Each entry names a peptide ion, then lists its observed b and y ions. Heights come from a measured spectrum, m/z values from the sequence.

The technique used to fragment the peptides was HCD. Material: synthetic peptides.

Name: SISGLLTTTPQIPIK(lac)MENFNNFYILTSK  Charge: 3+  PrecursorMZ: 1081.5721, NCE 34
1820.889 , 8 = y14+; 1620.773 , 30 = y13+; 1489.732 , 36 = y12+; 1360.690 , 30 = y11+; 1246.647 , 32 = y10+; 1099.578 , 48 = y9+
1016.016 , 12 = y16++; 985.535 , 23 = y8+; 871.492 , 16 = y7+; 724.424 , 41 = y6+; 672.393 , 8 = b7+; 571.345 , 15 = b6+
561.361 , 45 = y5+; 458.261 , 34 = b5+; 448.277 , 100 = y4+; 436.250 , 12 = y7++; 345.177 , 25 = b4+; 335.193 , 92 = y3+
288.155 , 8 = b3+; 234.145 , 63 = y2+; 201.123 , 39 = b2+; 147.113 , 26 = y1+

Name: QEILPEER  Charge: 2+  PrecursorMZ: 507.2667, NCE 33
885.468 , 7 = y7+; 756.425 , 39 = y6+; 643.341 , 32 = y5+; 581.329 , 1 = b5+; 530.257 , 100 = y4+; 443.237 , 1 = y7++
433.204 , 5 = y3+; 371.193 , 6 = b3+; 322.174 , 2 = y5++; 304.162 , 27 = y2+; 265.632 , 11 = y4++; 258.108 , 10 = b2+
175.119 , 15 = y1+

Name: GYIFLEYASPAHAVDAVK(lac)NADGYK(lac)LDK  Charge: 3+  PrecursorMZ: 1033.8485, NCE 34
1295.648 , 48 = y10+; 1095.532 , 96 = y9+; 981.489 , 42 = y8+; 910.452 , 30 = y7+; 795.425 , 91 = y6+; 575.340 , 46 = y4+
481.245 , 44 = b4+; 375.224 , 44 = y3+; 334.176 , 100 = b3+; 262.140 , 57 = y2+; 221.092 , 76 = b2+; 147.113 , 72 = y1+

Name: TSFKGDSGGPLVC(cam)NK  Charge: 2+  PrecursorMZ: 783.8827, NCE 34
1378.678 , 6 = y13+; 1231.610 , 16 = y12+; 1146.579 , 7 = b12+; 1103.515 , 60 = y11+; 1047.510 , 23 = b11+; 1046.494 , 10 = y10+
931.467 , 26 = y9+; 844.435 , 15 = y8+; 837.374 , 13 = b9+; 787.413 , 11 = y7+; 733.359 , 6 = y14++; 730.392 , 8 = y6+
689.843 , 21 = y13++; 636.299 , 11 = b6+; 616.309 , 24 = y12++; 521.272 , 7 = b5+; 520.255 , 22 = y4+; 421.186 , 100 = y3+
336.155 , 5 = b3+; 261.156 , 31 = y2+; 189.087 , 12 = b2+; 147.113 , 26 = y1+

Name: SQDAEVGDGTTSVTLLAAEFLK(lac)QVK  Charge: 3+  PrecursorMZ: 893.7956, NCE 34
1218.709 , 42 = y10+; 1105.625 , 93 = y9+; 1034.588 , 100 = y8+; 963.551 , 41 = y7+; 834.508 , 49 = y6+; 687.440 , 38 = y5+
630.273 , 27 = b6+; 574.356 , 82 = y4+; 531.205 , 44 = b5+; 402.162 , 20 = b4+; 374.240 , 55 = y3+; 331.125 , 80 = b3+
216.098 , 62 = b2+; 147.113 , 31 = y1+

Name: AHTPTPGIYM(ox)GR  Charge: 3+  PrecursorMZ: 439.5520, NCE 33
809.397 , 13 = y7+; 775.410 , 3 = b8+; 712.345 , 48 = y6+; 662.326 , 22 = b7+; 655.323 , 16 = y5+; 542.239 , 100 = y4+
508.251 , 26 = b5+; 407.204 , 3 = b4+; 405.202 , 21 = y7++; 379.176 , 39 = y3+; 331.666 , 4 = b7++; 328.165 , 1 = y5++
310.151 , 94 = b3+; 303.156 , 1 = b6++; 271.623 , 16 = y4++; 254.629 , 2 = b5++; 232.140 , 25 = y2+; 209.103 , 78 = b2+
175.119 , 27 = y1+

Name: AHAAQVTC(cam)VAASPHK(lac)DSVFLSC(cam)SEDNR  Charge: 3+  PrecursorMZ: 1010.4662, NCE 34
1125.552 , 3 = b21++; 620.263 , 6 = y5+; 578.305 , 14 = b6+; 479.236 , 15 = b5+; 404.189 , 4 = y3+; 351.178 , 17 = b4+
289.162 , 38 = y2+; 280.140 , 50 = b3+; 209.103 , 100 = b2+; 175.119 , 16 = y1+

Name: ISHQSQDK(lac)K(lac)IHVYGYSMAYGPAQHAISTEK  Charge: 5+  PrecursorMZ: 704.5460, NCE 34
1309.675 , 11 = b10+; 1196.591 , 8 = b9+; 1138.585 , 15 = y11+; 1081.564 , 14 = y10+; 1074.015 , 7 = b17++; 1008.495 , 37 = b16++
996.474 , 10 = b8+; 984.511 , 8 = y9+; 981.468 , 7 = b25+++; 964.979 , 24 = b15++; 913.474 , 10 = y8+; 883.447 , 32 = b14++
854.936 , 11 = b13++; 796.358 , 12 = b7+; 785.415 , 25 = y7+; 773.405 , 23 = b12++; 723.870 , 19 = b11++; 686.846 , 46 = y13++
651.328 , 65 = y12++; 648.356 , 24 = y6+; 577.319 , 16 = y5+; 570.293 , 64 = b13+++; 569.796 , 100 = y11++; 541.285 , 58 = y10++
466.241 , 15 = b4+; 464.235 , 21 = y4+; 377.203 , 5 = y3+; 361.193 , 7 = y10+++; 338.182 , 11 = b3+; 276.155 , 7 = y2+
201.123 , 15 = b2+; 147.113 , 25 = y1+

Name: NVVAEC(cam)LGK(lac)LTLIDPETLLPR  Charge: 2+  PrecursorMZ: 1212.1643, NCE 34
1637.947 , 11 = y14+; 1380.810 , 15 = y12+; 1267.726 , 21 = y11+; 1166.678 , 8 = y10+; 1053.594 , 9 = y9+; 940.510 , 16 = y8+
825.483 , 100 = y7+; 599.388 , 6 = y5+; 513.267 , 6 = b5+; 385.256 , 5 = y3+; 384.224 , 8 = b4+; 313.187 , 14 = b3+
272.172 , 16 = y2+; 214.119 , 17 = b2+; 175.119 , 9 = y1+

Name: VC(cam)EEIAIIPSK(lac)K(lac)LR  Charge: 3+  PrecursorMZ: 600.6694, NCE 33
1098.688 , 1 = y8+; 985.604 , 5 = y7+; 872.520 , 100 = y6+; 775.467 , 17 = y5+; 688.435 , 6 = y4+; 656.844 , 2 = b11++
585.366 , 1 = y9++; 493.306 , 2 = y7++; 488.319 , 4 = y3+; 436.764 , 36 = y6++; 388.237 , 1 = y5++; 344.721 , 1 = y4++
288.203 , 3 = y2+; 175.119 , 10 = y1+

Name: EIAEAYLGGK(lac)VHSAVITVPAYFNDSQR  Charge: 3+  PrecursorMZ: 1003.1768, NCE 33
1597.822 , 1 = b15+; 1498.754 , 1 = b14+; 1297.617 , 13 = y11+; 1203.626 , 1 = b11+; 1196.569 , 6 = y10+; 1097.501 , 100 = y9+
1004.541 , 3 = b19++; 1000.448 , 5 = y8+; 929.411 , 7 = y7+; 766.348 , 6 = y6+; 755.388 , 1 = y13++; 749.880 , 1 = b14++
619.279 , 3 = y5+; 598.788 , 1 = y10++; 549.254 , 8 = y9++; 505.237 , 1 = y4+; 465.209 , 1 = y7++; 390.210 , 10 = y3+
303.178 , 1 = y2+; 175.119 , 3 = y1+

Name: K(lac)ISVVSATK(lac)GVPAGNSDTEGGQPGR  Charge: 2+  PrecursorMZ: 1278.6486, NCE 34
1957.921 , 6 = y20+; 1870.889 , 3 = y19+; 1799.852 , 7 = y18+; 1698.804 , 5 = y17+; 1498.688 , 23 = y16+; 1441.667 , 6 = y15+
1342.598 , 100 = y14+; 1245.545 , 3 = y13+; 1174.508 , 6 = y12+; 1117.487 , 1 = y11+; 1115.631 , 1 = b10+; 1003.444 , 3 = y10+
916.412 , 1 = y9+; 858.493 , 1 = b8+; 801.385 , 19 = y8+; 700.337 , 2 = y7+; 599.376 , 3 = b5+; 571.295 , 15 = y6+
514.273 , 3 = y5+; 500.308 , 6 = b4+; 457.252 , 1 = y4+; 401.239 , 13 = b3+; 329.193 , 16 = y3+; 314.207 , 14 = b2+
175.119 , 4 = y1+

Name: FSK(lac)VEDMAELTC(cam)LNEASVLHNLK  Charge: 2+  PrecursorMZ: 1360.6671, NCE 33
1397.721 , 7 = y12+; 1237.690 , 23 = y11+; 1124.606 , 39 = y10+; 1010.563 , 18 = y9+; 980.439 , 10 = b8+; 881.520 , 36 = y8+
810.483 , 33 = y7+; 778.362 , 18 = b6+; 723.451 , 17 = y6+; 663.335 , 11 = b5+; 624.383 , 63 = y5+; 534.292 , 37 = b4+
511.299 , 87 = y4+; 435.224 , 100 = b3+; 374.240 , 36 = y3+; 147.113 , 15 = y1+

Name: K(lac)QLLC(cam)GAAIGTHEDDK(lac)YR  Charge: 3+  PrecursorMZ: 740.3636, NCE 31
1504.703 , 3 = y13+; 1447.681 , 4 = y12+; 1376.644 , 14 = y11+; 1322.688 , 1 = b12+; 1305.607 , 17 = y10+; 1192.523 , 56 = y9+
1135.501 , 13 = y8+; 1084.582 , 1 = b10+; 1034.454 , 15 = y7+; 1022.986 , 1 = b17++; 945.954 , 2 = y16++; 914.476 , 1 = b8+
897.395 , 26 = y6+; 889.412 , 2 = y15++; 832.870 , 1 = y14++; 768.352 , 14 = y5+; 752.855 , 25 = y13++; 724.344 , 12 = y12++
688.826 , 7 = y11++; 653.307 , 39 = y10++; 596.765 , 17 = y9++; 593.318 , 1 = b11++; 568.254 , 6 = y8++; 555.350 , 7 = b4+
538.298 , 20 = y3+; 517.731 , 11 = y7++; 442.266 , 54 = b3+; 338.182 , 4 = y2+; 329.182 , 100 = b2+; 175.119 , 18 = y1+